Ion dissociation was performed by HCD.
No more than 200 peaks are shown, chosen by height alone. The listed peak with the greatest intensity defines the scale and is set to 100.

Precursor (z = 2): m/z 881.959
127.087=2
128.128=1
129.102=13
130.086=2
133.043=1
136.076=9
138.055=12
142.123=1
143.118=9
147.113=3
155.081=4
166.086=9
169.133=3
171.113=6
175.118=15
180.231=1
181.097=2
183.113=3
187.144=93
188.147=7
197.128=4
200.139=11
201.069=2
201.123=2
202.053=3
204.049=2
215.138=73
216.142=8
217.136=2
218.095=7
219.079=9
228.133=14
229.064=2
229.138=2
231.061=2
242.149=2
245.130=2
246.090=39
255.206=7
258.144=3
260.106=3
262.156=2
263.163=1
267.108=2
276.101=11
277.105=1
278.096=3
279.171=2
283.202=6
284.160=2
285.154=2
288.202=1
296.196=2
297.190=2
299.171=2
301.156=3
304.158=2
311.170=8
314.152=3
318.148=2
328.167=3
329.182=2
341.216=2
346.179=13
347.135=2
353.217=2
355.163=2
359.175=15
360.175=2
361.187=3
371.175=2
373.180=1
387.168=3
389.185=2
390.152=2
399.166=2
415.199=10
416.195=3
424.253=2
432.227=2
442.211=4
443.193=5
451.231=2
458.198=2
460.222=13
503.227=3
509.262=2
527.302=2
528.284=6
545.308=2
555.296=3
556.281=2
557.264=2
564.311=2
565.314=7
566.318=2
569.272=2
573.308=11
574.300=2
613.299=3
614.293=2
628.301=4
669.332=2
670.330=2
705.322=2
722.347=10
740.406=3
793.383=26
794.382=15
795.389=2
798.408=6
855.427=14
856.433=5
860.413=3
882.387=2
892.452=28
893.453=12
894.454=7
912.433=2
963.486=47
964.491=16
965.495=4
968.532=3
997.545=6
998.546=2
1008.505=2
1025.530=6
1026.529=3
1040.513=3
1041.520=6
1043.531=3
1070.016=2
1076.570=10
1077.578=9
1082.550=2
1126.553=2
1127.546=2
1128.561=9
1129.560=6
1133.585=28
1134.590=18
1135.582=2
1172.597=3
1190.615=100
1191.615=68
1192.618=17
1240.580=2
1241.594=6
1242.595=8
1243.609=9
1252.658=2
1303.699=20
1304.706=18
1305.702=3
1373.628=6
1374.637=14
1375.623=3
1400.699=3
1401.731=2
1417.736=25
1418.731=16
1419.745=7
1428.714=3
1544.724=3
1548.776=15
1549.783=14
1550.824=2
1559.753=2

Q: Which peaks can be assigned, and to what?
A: y1 +F at 166.086 | y2 +L at 279.171 | y6 at 722.347 | y7 +A at 793.383 | y8 +V at 892.452 | y9 +A at 963.486 | y10 +L at 1076.570 | y11 +G at 1133.585 | y12 +G at 1190.615 | y13 +L at 1303.699 | y14 +N at 1417.736 | y15 +M at 1548.776 | b2 +TL at 215.138 | b3 +M at 346.179 | b4 +N at 460.222 | b5 +L at 573.308 | y6-NH3 at 705.322 | y12-H2O at 1172.597 | b2-H2O at 197.128 | b3-H2O at 328.167 | b4-H2O at 442.211 | b4-NH3 at 443.193 | b5-H2O at 555.296 | b5-NH3 at 556.281 | b6-NH3 at 613.299 | b7-H2O at 669.332 | a2 at 187.144 | a4 at 432.227 | a5 at 545.308 | int LG-CO at 143.118 | int LG at 171.113 | int NL-CO at 200.139 | int LM-CO at 217.136 | int MN-CO at 218.095 | int NL at 228.133 | int DD at 231.061 | int GLA at 242.149 | int LM at 245.130 | int MN at 246.090 | int NLG at 285.154 | int GGLA at 299.171 | int LGGL at 341.216 | int LMN at 359.175 | int MNLG at 416.195 | int ARDD at 458.198 | a2 iso1 at 188.147 | b2 iso1 at 216.142 | int NL iso1 at 229.138 | int LMN iso1 at 360.175 | y7 iso1 at 794.382 | y7 iso2 at 795.389 | y8 iso1 at 893.453 | y8 iso2 at 894.454 | y9 iso1 at 964.491 | y9 iso2 at 965.495 | y10 iso1 at 1077.578 | y11 iso1 at 1134.590 | y12 iso1 at 1191.615 | y12 iso2 at 1192.618 | y13 iso1 at 1304.706 | y13 iso2 at 1305.702 | y14 iso1 at 1418.731 | y14 iso2 at 1419.745 | y15 iso1 at 1549.783

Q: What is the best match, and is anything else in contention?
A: {"TLMNLGGLAVARDDGLF": "99%"}

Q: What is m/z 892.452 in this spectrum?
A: The ion y8 accounts for m/z 892.452: the last 8 residues (VARDDGLF), charge 1+.

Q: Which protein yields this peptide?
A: Transgelin-2 (TAGLN2, P37802), residues 128 to 144.